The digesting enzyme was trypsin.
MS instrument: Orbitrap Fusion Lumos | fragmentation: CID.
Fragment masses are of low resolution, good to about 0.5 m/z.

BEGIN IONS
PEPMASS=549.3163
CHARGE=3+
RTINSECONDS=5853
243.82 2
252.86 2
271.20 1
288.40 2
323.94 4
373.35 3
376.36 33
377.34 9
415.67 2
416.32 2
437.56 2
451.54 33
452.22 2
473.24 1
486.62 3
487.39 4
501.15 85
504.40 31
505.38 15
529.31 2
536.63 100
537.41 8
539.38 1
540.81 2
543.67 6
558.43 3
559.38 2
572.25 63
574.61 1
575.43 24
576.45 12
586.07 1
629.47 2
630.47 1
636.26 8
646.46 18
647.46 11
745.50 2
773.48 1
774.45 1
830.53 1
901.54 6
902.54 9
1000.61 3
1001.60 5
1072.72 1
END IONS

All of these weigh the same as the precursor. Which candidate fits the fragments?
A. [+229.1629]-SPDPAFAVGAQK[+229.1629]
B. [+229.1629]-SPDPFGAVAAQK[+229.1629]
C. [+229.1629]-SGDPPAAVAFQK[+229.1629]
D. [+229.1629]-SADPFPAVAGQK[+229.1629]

Option B: [+229.1629]-SPDPFGAVAAQK[+229.1629]. Counting the matched b and y ions gives 7 for A, 16 for B, 4 for C and 5 for D.

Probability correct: 99%
Peak labels:
252.86  y2(2+)
288.40  y3(2+)
323.94  y4(2+)
373.35  y5(2+)
376.36  y1
377.34  y1 isotope
451.54  b7(2+)
487.39  y2-NH3
501.15  b8(2+)
504.40  y2
529.31  b3
536.63  b9(2+)
543.67  precursor-H2O(3+)
558.43  y3-NH3
572.25  b10(2+)
575.43  y3
576.45  y3 isotope
629.47  y4-NH3
630.47  y4-NH3 isotope
646.46  y4
773.48  b5
830.53  b6
901.54  b7
1000.61  b8